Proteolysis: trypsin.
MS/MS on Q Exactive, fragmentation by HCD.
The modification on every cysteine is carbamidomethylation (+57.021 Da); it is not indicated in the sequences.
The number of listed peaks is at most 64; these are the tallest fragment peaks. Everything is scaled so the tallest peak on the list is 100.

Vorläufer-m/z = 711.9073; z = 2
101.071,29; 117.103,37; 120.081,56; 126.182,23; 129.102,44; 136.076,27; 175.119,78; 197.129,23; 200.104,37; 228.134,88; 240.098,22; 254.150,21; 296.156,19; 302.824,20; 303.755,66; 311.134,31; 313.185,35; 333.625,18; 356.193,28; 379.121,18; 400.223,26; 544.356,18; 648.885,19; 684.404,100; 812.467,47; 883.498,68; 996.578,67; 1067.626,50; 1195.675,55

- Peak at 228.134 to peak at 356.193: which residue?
  The spacing of 128.059 matches glutamine (Q), whose residue mass is 128.059.

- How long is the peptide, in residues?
  Peptide length = 13 residues.

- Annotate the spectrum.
  y1+ +R 175.119; y6+ 684.404; y7+ +Q 812.467; y8+ +A 883.498; y9+ +L 996.578; y10+ +A 1067.626; y11+ +Q 1195.675; b2+ +VQ 228.134; b3+ +Q 356.193; y3-NH3+ 400.223; int QA 200.104; int QAL 313.185; imm. Q 101.071

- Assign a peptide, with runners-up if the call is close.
    VQQALAQPAVLER, probability 0.99